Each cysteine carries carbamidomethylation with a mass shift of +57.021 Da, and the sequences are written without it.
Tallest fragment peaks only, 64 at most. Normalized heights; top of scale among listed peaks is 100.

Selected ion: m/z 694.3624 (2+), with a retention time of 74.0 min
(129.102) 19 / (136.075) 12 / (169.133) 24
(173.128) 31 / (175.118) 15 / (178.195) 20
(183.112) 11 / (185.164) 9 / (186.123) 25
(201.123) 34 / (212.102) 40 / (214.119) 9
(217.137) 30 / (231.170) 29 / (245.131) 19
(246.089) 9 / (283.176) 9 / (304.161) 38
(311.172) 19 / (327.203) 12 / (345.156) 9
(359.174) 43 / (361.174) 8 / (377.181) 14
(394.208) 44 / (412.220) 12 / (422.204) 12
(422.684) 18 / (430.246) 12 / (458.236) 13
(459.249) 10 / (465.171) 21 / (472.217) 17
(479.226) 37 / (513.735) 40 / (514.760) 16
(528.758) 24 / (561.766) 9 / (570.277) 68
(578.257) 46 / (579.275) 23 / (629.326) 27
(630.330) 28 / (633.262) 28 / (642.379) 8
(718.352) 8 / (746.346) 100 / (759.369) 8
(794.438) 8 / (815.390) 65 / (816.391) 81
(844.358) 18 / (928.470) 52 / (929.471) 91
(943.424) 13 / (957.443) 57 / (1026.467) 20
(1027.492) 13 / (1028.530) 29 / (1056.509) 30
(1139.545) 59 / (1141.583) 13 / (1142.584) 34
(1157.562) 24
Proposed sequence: IPDHDPAPNVTVL (confident, 99%)
PTMs: none
Bonds covered: 6 of 12
Source protein: Ribosome-binding protein 1 (RRBP1, Q9P2E9)
Protein's organism: Homo sapiens
Specificity: one end was not made by the enzyme
Residues the ladder does not order: I1-D5, P6-A7, V12-L13
Fragment annotation: 231.170 -> y2 | 642.379 -> y6 | 578.257 -> b5 | 746.346 -> b7 | 422.204 -> b8^2 | 957.443 -> b9 | 479.226 -> b9^2 | 1056.509 -> b10 | 528.758 -> b10^2 | 1157.562 -> b11 | 1139.545 -> b11-18 | 570.277 -> b11-18^2 | 718.352 -> a7 | 311.172 -> internal PNV | 412.220 -> internal PNVT | 465.171 -> internal PDHD | 633.262 -> internal PDHDPA

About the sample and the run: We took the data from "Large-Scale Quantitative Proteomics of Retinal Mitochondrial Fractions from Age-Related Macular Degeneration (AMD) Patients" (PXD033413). Source species: Homo sapiens. Sample conditions: material: retinal pigment epithelium, organelle-enriched fraction; clinical group: no AMD (Minnesota Grading System stage 1). Digested with trypsin. Instrument for these spectra: Orbitrap Fusion Lumos.